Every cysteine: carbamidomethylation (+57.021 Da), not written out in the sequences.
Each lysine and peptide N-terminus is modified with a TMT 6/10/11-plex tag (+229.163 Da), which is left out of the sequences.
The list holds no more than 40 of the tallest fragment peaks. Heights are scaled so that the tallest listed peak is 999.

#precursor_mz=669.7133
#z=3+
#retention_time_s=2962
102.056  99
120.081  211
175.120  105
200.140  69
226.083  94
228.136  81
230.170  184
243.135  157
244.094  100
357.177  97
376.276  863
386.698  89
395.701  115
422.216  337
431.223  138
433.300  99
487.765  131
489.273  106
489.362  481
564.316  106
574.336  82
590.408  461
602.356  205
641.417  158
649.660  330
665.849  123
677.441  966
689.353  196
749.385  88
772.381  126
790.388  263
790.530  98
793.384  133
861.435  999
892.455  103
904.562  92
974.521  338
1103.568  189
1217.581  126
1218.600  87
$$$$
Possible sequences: {"ACIDTALENLSTLK": "very strong, 99%"}
Modified residues: only the fixed ones
Chemical formula: C81[13C]8H153N19[15N]2O28S
Mass error: +2.8 ppm
Bond coverage: 10 of 13
Protein's organism: Rattus norvegicus
Precursor neutral mass: 2006.118 Da
Order not shown by the fragments: A1-D4
Assigned peaks:
861.44: b6
677.44: y4
376.28: y1
489.36: y2
590.41: y3
974.52: b7
790.39: b5
689.35: b4
1103.57: b8
230.17: whole tag
243.14: LE internal
772.38: b5-H2O
244.09: EN internal
102.06: immonium E
790.53: y5
357.18: LEN internal
226.08: EN-H2O internal
904.56: y6
228.14: NL internal
200.14: NL-CO internal

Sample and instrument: Sampled organism(s): Rattus norvegicus. Sample details: material: adenohypophysis; multiplexed conditions: negative control and GnRH (gonadorelin) treated. Proteins were cut into peptides with trypsin. Spectra were recorded on Q Exactive HF using HCD fragmentation.